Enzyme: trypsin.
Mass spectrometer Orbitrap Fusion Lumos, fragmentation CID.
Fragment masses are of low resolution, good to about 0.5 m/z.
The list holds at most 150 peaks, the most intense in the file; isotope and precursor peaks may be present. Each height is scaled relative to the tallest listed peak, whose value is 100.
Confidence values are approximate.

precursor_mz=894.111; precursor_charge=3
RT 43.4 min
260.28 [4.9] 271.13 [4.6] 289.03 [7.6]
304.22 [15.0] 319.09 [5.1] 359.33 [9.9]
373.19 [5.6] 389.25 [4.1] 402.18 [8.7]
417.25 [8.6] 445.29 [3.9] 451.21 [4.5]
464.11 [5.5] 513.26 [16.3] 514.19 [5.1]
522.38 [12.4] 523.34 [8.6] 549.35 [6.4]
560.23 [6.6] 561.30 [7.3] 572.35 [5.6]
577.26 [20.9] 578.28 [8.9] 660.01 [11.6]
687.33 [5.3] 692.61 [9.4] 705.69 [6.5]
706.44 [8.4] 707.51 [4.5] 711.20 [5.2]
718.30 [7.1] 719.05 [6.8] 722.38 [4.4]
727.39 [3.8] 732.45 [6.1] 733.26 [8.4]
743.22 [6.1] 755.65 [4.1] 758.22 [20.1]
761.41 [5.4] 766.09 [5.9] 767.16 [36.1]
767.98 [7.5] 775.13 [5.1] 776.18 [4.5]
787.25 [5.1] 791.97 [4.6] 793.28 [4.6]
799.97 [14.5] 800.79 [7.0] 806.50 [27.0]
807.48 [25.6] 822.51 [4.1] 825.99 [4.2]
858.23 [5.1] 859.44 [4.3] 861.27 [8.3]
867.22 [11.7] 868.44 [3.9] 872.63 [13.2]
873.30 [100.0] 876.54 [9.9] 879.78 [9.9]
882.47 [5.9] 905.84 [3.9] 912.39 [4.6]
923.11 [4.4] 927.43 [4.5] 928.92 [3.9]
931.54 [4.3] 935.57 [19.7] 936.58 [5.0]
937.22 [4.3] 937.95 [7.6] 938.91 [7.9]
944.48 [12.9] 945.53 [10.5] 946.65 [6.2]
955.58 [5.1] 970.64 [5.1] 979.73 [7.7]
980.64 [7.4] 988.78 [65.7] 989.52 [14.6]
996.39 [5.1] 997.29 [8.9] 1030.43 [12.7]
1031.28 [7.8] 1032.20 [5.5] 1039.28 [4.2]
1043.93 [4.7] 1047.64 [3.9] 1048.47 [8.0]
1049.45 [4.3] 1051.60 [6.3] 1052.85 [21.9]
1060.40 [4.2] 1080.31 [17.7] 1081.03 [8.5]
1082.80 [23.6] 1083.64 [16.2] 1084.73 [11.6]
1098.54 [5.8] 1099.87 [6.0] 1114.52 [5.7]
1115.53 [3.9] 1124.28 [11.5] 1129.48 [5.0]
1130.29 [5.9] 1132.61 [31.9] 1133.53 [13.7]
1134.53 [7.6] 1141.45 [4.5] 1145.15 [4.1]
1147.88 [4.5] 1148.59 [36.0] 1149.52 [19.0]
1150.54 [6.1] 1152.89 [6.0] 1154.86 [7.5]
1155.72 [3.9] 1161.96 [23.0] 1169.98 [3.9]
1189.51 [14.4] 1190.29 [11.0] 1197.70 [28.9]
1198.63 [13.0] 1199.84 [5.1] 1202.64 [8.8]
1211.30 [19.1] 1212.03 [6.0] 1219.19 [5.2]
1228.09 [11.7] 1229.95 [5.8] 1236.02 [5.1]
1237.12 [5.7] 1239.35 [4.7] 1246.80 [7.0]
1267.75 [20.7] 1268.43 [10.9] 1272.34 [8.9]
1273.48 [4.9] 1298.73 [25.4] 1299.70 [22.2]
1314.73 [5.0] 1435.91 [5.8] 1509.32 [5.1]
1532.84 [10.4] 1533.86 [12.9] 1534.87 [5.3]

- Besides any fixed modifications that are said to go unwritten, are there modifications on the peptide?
  Yes, the peptide is modified: oxidation on M2 and carbamidomethylation on C5.

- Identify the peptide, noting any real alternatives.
  GM[Oxidation]VLC[Carbamidomethyl]KPGSTTPHTDFEGQVYVLK
How sure: almost certain, 99%

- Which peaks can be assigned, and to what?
  - 260.28: y2
- 304.22: b3
- 359.33: y3
- 417.25: b4
- 522.38: y4
- 577.26: b5
- 578.28: b5 13C
- 732.45: y6-17
- 767.16: y13^2+
- 799.97: b15^2+
- 806.50: y7
- 873.30: b16^2+
- 935.57: y8
- 936.58: y8 13C
- 937.95: b17^2+
- 988.78: y18^2+
- 1030.43: b19^2+ or b10-17
- 1047.64: b10
- 1052.85: y19^2+
- 1080.31: b20^2+
- 1132.61: y20^2+
- 1148.59: b11
- 1149.52: b11 13C
- 1161.96: b21^2+
- 1189.51: y21^2+
- 1197.70: y10
- 1198.63: y10 13C
- 1211.30: b22^2+
- 1267.75: b23^2+
- 1298.73: y11
- 1299.70: y11 13C
- 1532.84: y13

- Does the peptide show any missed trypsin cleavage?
  No.

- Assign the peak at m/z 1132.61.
  The identity of the m/z 1132.61 peak is y20^2+: the last 20 residues (CKPGSTTPHTDFEGQVYVLK), charge 2+.

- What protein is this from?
  Elongation factor Tu (tuf, U1G9Y4), residues 293 to 316.

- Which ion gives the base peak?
  Ion: b16^2+. m/z: 873.30. Corresponds to the first 16 residues (GMVLCKPGSTTPHTDF), charge 2+.